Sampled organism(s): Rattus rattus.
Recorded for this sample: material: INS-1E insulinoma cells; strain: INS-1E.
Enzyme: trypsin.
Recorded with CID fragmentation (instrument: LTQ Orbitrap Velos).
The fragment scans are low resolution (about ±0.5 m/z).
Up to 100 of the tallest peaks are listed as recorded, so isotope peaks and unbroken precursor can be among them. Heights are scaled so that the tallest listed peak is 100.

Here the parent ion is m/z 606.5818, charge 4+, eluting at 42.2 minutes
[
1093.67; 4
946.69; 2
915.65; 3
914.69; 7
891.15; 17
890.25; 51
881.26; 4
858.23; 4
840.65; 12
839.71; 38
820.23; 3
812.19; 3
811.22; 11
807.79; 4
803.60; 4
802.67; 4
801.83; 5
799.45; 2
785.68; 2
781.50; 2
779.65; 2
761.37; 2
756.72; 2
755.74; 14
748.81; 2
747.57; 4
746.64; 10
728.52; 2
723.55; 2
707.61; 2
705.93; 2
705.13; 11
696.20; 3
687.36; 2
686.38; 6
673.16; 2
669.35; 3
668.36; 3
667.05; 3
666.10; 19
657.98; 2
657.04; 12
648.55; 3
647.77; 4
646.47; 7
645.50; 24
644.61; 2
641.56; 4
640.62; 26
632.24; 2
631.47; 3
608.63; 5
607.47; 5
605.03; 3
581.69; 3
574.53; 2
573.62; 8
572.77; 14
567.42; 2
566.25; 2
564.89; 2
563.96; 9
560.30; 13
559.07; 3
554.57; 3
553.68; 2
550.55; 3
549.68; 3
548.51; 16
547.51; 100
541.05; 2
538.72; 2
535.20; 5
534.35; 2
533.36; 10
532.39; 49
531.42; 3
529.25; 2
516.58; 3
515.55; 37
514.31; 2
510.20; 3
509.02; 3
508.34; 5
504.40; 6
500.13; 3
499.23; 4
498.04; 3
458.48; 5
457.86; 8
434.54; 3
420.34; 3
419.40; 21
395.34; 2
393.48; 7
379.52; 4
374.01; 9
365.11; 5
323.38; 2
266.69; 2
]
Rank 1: [iTRAQ8plex]-NLLTGE[Dehydrated]TEADPEM[Oxidation]IK[iTRAQ8plex]R
Assignment confidence: 0.75
Competing matches: [iTRAQ8plex]-NLLT[Dehydrated]GETEADPEM[Oxidation]IK[iTRAQ8plex]R - 0.10
Too few site-determining ions to place the modification firmly.
From protein: CLPTM1 regulator of GABA type A receptor forward trafficking (Clptm1, A0ABK0M049)
Peak annotations, assuming the first: 1093.67 y6, 547.51 y6^2, 640.62 y8^2, 705.13 y9^2, 755.74 y10^2, 811.22 y11^2, 839.71 y12^2, 560.30 y12^3, 890.25 y13^2, 419.40 b1, 532.39 b2, 645.50 b3, 746.64 b4, 374.01 b4^2, 914.69 b6, 572.77 b8^2, 666.10 b10^2, 515.55 b2-NH3, 728.52 b4-H2O, 563.96 b8-H2O^2, 657.04 b10-H2O^2, 420.34 b1 13C, 516.58 b2-NH3 13C, 533.36 b2 13C, 646.47 b3 13C, 747.57 b4 13C, 915.65 b6 13C